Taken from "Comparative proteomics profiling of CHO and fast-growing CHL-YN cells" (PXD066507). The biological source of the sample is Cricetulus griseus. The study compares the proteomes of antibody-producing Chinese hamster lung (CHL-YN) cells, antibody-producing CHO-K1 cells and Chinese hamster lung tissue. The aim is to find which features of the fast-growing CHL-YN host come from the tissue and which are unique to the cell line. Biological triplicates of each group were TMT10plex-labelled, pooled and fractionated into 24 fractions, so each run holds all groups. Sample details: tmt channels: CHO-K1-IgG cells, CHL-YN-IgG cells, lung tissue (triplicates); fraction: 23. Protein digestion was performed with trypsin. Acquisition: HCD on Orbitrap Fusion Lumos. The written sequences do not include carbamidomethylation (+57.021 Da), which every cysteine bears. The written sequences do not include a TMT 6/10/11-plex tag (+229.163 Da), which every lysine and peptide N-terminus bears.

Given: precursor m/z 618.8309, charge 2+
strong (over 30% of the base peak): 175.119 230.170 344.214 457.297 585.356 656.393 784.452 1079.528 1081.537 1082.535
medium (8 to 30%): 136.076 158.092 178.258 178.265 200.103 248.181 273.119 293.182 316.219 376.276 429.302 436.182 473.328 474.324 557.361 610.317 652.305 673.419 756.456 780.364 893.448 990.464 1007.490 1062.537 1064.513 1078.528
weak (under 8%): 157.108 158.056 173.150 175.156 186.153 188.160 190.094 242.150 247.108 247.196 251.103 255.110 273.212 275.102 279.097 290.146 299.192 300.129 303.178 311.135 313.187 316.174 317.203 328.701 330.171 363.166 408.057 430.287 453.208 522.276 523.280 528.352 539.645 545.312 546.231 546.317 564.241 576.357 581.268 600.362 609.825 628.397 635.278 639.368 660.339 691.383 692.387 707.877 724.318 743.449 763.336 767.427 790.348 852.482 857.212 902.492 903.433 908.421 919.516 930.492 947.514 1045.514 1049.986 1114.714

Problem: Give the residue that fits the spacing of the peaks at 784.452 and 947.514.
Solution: Spacing 163.062 -> tyrosine (Y), residue mass 163.063.

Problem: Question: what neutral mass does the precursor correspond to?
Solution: Take the m/z, subtract 1.00728, multiply what remains by 2, and you get 1235.647 Da.

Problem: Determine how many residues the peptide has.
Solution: It has 8 residues.

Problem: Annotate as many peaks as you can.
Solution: [(136.076, "imm Y"), (157.108, "y1-H2O"), (158.092, "y1-NH3"), (175.119, "y1"), (200.103, "int(QA)"), (230.170, "intact tag"), (242.150, "int(LQ)"), (251.103, "int(YD-CO)"), (273.119, "y2-NH3"), (279.097, "int(YD)"), (290.146, "y2"), (313.187, "int(LQA)"), (316.219, "a1"), (344.214, "b1"), (363.166, "int(AQY)"), (429.302, "a2"), (436.182, "y3-NH3"), (453.208, "y3"), (457.297, "b2"), (557.361, "a3"), (564.241, "y4-NH3"), (581.268, "y4"), (585.356, "b3"), (609.825, "parent-H2O++"), (610.317, "parent-NH3++"), (628.397, "a4"), (635.278, "y5-NH3"), (639.368, "b4-NH3"), (652.305, "y5"), (656.393, "b4"), (756.456, "a5"), (763.336, "y6-NH3"), (767.427, "b5-NH3"), (780.364, "y6"), (784.452, "b5"), (893.448, "y7"), (919.516, "a6"), (930.492, "b6-NH3"), (947.514, "b6"), (1045.514, "b7-NH3"), (1062.537, "b7")]

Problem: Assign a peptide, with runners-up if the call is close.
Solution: NLQAQYDR (firm, 99%)

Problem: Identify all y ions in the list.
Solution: y1, y2, y3, y4, y5, y6 and y7.

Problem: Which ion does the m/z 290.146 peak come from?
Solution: m/z 290.146 = y2; the last 2 residues (DR), charge 1+.